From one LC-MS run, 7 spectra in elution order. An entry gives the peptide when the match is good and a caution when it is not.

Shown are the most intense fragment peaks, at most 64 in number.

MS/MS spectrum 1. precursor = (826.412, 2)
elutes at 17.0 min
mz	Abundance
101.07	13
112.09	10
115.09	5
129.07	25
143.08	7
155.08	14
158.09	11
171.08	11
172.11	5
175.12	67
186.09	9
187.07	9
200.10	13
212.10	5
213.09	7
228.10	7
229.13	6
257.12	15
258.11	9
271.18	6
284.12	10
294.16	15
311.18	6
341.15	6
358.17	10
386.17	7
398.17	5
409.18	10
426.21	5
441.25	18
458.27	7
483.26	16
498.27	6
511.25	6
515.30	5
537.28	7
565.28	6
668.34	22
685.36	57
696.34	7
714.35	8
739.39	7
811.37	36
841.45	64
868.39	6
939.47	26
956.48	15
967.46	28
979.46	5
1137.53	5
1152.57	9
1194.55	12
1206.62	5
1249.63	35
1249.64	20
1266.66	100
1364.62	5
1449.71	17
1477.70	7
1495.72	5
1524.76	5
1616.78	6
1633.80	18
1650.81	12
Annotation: 175.12 [y_1 +R], 458.27 [y_4 +P[+15.9949]GI], 515.30 [y_5 +G], 685.36 [y_7 +P[+15.9949]G], 841.45 [y_9 +GV], 956.48 [y_10 +D], 1266.66 [y_13 +PGR], 129.07 [b_2 +GA], 200.10 [b_3 +A], 257.12 [b_4 +G], 386.17 [b_5 +E], 696.34 [b_8 +PGR], 811.37 [b_9 +D], 868.39 [b_10 +G], 967.46 [b_11 +V], 1137.53 [b_13 +P[+15.9949]G], 1194.55 [b_14 +G], 1364.62 [b_16 +P[+15.9949]G], 1477.70 [b_17 +I], 158.09 [y_1-NH3], 271.18 [y_2-NH3], 441.25 [y_4-NH3], 498.27 [y_5-NH3], 668.34 [y_7-NH3], 1152.57 [y_12-NH3], 1249.63 [y_13-NH3], 101.07 [a_2], 172.11 [a_3], 229.13 [a_4], 358.17 [a_5], 939.47 [a_11], 1449.71 [a_17], 115.09 [int. AA-CO], 143.08 [int. AA], 155.08 [int. PG], 171.08 [int. P[+15.9949]G], 187.07 [int. GE], 228.10 [int. P[+15.9949]GG], 258.11 [int. AGE], 284.12 [int. GEP], 311.18 [int. PGR], 341.15 [int. GEPG], 398.17 [int. P[+15.9949]GGP[+15.9949]G], 426.21 [int. PGRD], 511.25 [int. P[+15.9949]GGP[+15.9949]GI], 112.09 [immonium R-NH3]
Plausible peptides: {"GAAGEPGRDGVP[+15.9949]GGP[+15.9949]GIR": "75%"}

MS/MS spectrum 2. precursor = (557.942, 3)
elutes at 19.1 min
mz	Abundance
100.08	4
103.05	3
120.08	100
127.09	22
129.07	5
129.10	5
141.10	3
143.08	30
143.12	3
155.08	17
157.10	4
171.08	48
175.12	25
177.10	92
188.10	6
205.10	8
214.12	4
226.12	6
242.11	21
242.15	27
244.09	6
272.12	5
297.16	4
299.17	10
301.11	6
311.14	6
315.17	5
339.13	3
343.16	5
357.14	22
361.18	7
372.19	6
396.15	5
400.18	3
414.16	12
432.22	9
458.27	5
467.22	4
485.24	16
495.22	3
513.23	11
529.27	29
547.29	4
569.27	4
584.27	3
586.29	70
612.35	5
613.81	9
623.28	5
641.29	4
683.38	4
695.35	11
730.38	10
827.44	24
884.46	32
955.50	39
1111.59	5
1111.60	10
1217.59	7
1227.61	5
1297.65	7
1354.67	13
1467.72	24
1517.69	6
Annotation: 175.12 [y_1 +R], 361.18 [y_3 +GE], 432.22 [y_4 +A], 529.27 [y_5 +P], 586.29 [y_6 +G], 827.44 [y_8 +P[+15.9949]K], 884.46 [y_9 +G], 955.50 [y_10 +A], 1111.59 [y_12 +GV], 613.81 [y_13++ +D], 1297.65 [y_14 +A], 1354.67 [y_15 +G], 1467.72 [y_16 +P[+15.9949]], 205.10 [b_2 +GF], 569.27 [y_6-NH3], 547.29 [y_12-H2O++], 177.10 [a_2], 127.09 [int. GP-CO], 129.07 [int. GA], 129.10 [int. GV-CO], 143.08 [int. P[+15.9949]G-CO], 155.08 [int. GP], 157.10 [int. GV], 171.08 [int. P[+15.9949]G], 226.12 [int. GPA], 242.11 [int. P[+15.9949]GA], 242.15 [int. P[+15.9949]K], 244.09 [int. GAD], 272.12 [int. DGV], 299.17 [int. GP[+15.9949]K], 301.11 [int. GADG], 343.16 [int. ADGV], 357.14 [int. P[+15.9949]GAD], 414.16 [int. P[+15.9949]GADG], 513.23 [int. P[+15.9949]GADGV], 120.08 [immonium F]
Plausible peptides: {"GFP[+15.9949]GADGVAGP[+15.9949]KGPAGER": "75%"}

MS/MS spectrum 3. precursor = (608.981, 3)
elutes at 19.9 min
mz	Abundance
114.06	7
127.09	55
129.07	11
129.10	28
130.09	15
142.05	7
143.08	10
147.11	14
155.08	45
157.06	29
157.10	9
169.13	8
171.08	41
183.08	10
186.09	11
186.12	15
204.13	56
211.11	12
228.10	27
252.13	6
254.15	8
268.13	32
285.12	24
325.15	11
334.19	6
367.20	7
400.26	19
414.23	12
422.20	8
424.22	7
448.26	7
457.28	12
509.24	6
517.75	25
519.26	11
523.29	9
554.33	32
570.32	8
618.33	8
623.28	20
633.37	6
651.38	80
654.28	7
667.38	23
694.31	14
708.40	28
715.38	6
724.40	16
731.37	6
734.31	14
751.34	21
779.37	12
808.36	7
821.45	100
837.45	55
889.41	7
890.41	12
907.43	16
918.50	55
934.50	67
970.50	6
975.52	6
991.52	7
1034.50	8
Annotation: 147.11 [y_1 +K], 204.13 [y_2 +G], 400.26 [y_4 +PV], 457.28 [y_5 +G], 554.33 [y_6 +P], 651.38 [y_7 +P], 708.40 [y_8 +G], 821.45 [y_9 +P[+15.9949]], 918.50 [y_10 +P], 975.52 [y_11 +G], 157.10 [b_2 +VG], 254.15 [b_3 +P], 367.20 [b_4 +P[+15.9949]], 424.22 [b_5 +G], 779.37 [b_9], 907.43 [b_11 +AG], 130.09 [y_1-NH3], 186.12 [y_2-H2O], 889.41 [b_11-H2O], 890.41 [b_11-NH3], 129.10 [a_2], 127.09 [int. GP-CO], 129.07 [int. AG], 143.08 [int. P[+15.9949]G-CO], 155.08 [int. GP], 171.08 [int. P[+15.9949]G], 186.09 [int. NA], 211.11 [int. PP[+15.9949]], 252.13 [int. GPP], 268.13 [int. GPP[+15.9949]], 325.15 [int. GPP[+15.9949]G], 422.20 [int. P[+15.9949]GPPG], 448.26 [int. PPGPV], 509.24 [int. PP[+15.9949]GPSG], 519.26 [int. PP[+15.9949]GPPG]
Plausible peptides: {"VGPP[+15.9949]GPSGNAGPP[+15.9949]GPPGPVGK": "55%", "VGPP[+15.9949]GPSGNAGPPGPP[+15.9949]GPVGK": "15%"}
The fragments leave the site open.

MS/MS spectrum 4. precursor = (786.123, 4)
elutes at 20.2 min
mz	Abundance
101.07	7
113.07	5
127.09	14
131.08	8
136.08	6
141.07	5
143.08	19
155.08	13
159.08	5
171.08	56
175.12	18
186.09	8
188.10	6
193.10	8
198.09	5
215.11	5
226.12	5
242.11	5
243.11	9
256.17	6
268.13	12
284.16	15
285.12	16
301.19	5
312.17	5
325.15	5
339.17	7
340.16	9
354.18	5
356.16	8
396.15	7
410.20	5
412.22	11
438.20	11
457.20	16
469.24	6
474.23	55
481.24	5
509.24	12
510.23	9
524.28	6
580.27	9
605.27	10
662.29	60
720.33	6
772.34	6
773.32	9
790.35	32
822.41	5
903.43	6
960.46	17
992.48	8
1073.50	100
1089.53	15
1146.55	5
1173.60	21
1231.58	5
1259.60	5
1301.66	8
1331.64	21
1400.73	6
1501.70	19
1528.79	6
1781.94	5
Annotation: 175.12 [y_1 +R], 474.23 [y_4 +P[+15.9949]GE], 605.27 [y_5 +M], 662.29 [y_6 +G], 790.35 [y_7 +Q], 903.43 [y_8 +L], 960.46 [y_9 +G], 1073.50 [y_10 +P[+15.9949]], 1231.58 [y_12 +GT], 1146.55 [y_25++], 186.09 [b_3 +GGA], 243.11 [b_4 +G], 340.16 [b_5 +P], 510.23 [b_7 +P[+15.9949]G], 1331.64 [b_17], 1501.70 [b_19 +P[+15.9949]G], 457.20 [y_4-NH3], 773.32 [y_7-NH3], 509.24 [b_13-H2O++], 215.11 [a_4], 312.17 [a_5], 127.09 [int. GP-CO], 131.08 [int. GT-CO], 141.07 [int. GT-H2O], 143.08 [int. AA], 155.08 [int. GP], 159.08 [int. GT], 171.08 [int. P[+15.9949]G], 226.12 [int. AGP], 242.11 [int. GAP[+15.9949]], 268.13 [int. GPP[+15.9949]], 284.16 [int. P[+15.9949]GL], 325.15 [int. GPP[+15.9949]G], 339.17 [int. AGPP[+15.9949]], 410.20 [int. PAGAP[+15.9949]], 412.22 [int. P[+15.9949]GLQ], 438.20 [int. P[+15.9949]GPP[+15.9949]G], 469.24 [int. PEGGK], 101.07 [immonium Q]
Plausible peptides: {"GGAGPP[+15.9949]GPEGGKGPAGAP[+15.9949]GPP[+15.9949]GAAGTP[+15.9949]GLQGMP[+15.9949]GER": "25%"}

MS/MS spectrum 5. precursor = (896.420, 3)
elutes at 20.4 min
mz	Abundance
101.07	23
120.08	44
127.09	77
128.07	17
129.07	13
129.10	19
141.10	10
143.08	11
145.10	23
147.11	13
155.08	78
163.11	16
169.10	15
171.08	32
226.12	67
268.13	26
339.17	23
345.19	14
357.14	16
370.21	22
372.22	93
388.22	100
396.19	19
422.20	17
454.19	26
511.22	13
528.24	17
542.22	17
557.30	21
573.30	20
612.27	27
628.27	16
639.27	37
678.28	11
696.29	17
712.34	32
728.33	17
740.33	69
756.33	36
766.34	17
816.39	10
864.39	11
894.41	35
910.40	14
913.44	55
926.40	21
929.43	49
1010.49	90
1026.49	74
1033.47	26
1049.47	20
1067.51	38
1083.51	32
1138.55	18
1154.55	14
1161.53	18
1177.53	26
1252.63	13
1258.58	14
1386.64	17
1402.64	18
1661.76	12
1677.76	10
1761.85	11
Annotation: 147.11 [y_1 +K], 388.22 [y_4 +P[+15.9949]GA], 573.30 [y_6 +GQ], 816.39 [y_9 +GAD], 929.43 [y_10 +P[+15.9949]], 1026.49 [y_11 +P], 1083.51 [y_12 +G], 1154.55 [y_13 +A], 129.07 [b_2 +GA], 226.12 [b_3 +P], 740.33 [b_8], 894.41 [b_10 +PG], 1161.53 [b_13 +PP[+15.9949]G], 1258.58 [b_14 +P], 1386.64 [b_16 +AG], 1661.76 [b_19 +FAG], 129.10 [y_1-H2O], 370.21 [y_4-H2O], 1049.47 [b_24-NH3++], 101.07 [a_2], 712.34 [a_8], 268.13 [int. GPP[+15.9949]], 339.17 [int. P[+15.9949]GPA], 357.14 [int. P[+15.9949]GAD], 396.19 [int. P[+15.9949]GPAG], 422.20 [int. PGPP[+15.9949]G], 454.19 [int. PP[+15.9949]GAD], 511.22 [int. PP[+15.9949]GADG], 542.22 [int. P[+15.9949]GADGQ], 612.27 [int. PGDRGE], 120.08 [immonium F]
Plausible peptides: {"GAPGDRGEPGPP[+15.9949]GPAGFAGPP[+15.9949]GADGQP[+15.9949]GAK": "25%", "GAP[+15.9949]GDRGEP[+15.9949]GPPGPAGFAGPPGADGQP[+15.9949]GAK": "10%", "GAPGDRGEP[+15.9949]GPP[+15.9949]GPAGFAGPPGADGQP[+15.9949]GAK": "10%", "GAP[+15.9949]GDRGEPGPP[+15.9949]GPAGFAGPPGADGQP[+15.9949]GAK": "5%"}
The fragments leave the site open.

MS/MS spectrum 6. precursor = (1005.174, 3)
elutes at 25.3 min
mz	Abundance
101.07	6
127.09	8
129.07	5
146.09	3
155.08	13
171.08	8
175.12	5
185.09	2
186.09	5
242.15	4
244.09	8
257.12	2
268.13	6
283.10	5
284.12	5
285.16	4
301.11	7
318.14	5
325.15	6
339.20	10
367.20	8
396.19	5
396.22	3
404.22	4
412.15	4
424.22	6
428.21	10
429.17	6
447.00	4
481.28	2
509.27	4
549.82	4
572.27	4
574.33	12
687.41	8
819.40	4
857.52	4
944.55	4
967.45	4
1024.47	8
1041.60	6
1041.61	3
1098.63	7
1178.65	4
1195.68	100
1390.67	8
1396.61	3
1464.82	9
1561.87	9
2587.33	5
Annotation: 175.12 [y_1 +R], 404.22 [y_4 +TGA], 574.33 [y_6 +GI], 687.41 [y_7 +I], 857.52 [y_9 +GL], 944.55 [y_10 +S], 1041.61 [y_11 +P], 1098.63 [y_12 +G], 549.82 [y_12++], 1195.68 [y_13 +P], 1464.82 [y_16 +P[+15.9949]GV], 1561.87 [y_17 +P], 244.09 [b_3 +GDA], 301.11 [b_4 +G], 429.17 [b_5 +Q], 1178.65 [y_13-NH3], 283.10 [b_4-H2O], 412.15 [b_5-NH3], 127.09 [int. GP-CO], 129.07 [int. AG], 155.08 [int. GP], 171.08 [int. P[+15.9949]G], 185.09 [int. PS], 186.09 [int. GQ], 257.12 [int. AGQ], 268.13 [int. P[+15.9949]GP], 325.15 [int. GPP[+15.9949]G], 367.20 [int. PP[+15.9949]GV], 396.19 [int. P[+15.9949]GPQ], 424.22 [int. P[+15.9949]GVPG], 428.21 [int. P[+15.9949]GEK], 509.27 [int. PGPSGL], 572.27 [int. P[+15.9949]GEKGS], 101.07 [immonium Q]
Plausible peptides: {"GDAGQP[+15.9949]GEKGSP[+15.9949]GPQGPP[+15.9949]GVPGPSGLIGITGAR": "30%"}

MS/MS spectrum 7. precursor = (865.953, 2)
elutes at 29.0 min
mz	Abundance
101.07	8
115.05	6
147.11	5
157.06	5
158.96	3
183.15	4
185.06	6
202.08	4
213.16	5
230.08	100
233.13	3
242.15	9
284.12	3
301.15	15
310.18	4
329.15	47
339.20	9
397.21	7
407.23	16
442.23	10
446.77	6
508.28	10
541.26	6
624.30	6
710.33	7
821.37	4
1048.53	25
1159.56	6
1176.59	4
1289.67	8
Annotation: 147.11 [y_1 +K], 310.18 [y_2 +Y], 407.23 [y_3 +P], 508.28 [y_4 +T], 710.33 [y_6 +SD], 1048.53 [y_9 +PLQ], 1176.59 [y_10 +Q], 1289.67 [y_11 +L], 230.08 [b_2 +N[+0.9840]N], 329.15 [b_3 +V], 442.23 [b_4 +I], 821.37 [y_7-NH3], 1159.56 [y_10-NH3], 202.08 [a_2], 301.15 [a_3], 213.16 [int. VI], 242.15 [int. LQ], 339.20 [int. LQP], 541.26 [int. PLQSD], 101.07 [immonium Q]
Plausible peptides: {"N[+0.9840]NVILQPLQSDTPYK": "50%", "NN[+0.9840]VILQPLQSDTPYK": "50%"}
The fragments leave the site open.
Protein: Collagen alpha-1(XII) chain (COL12A1, A0A3Q2HPX3)

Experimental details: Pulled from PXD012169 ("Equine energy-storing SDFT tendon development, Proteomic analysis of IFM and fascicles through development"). Taxonomy: Equus caballus. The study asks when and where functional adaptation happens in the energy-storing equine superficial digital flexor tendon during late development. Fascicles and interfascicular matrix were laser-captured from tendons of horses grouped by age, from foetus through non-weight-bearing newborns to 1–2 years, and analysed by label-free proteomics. Sample details: material: superficial digital flexor tendon fascicles; time: 1-2 years. The proteins underwent trypsin digestion. Data acquired on Q Exactive.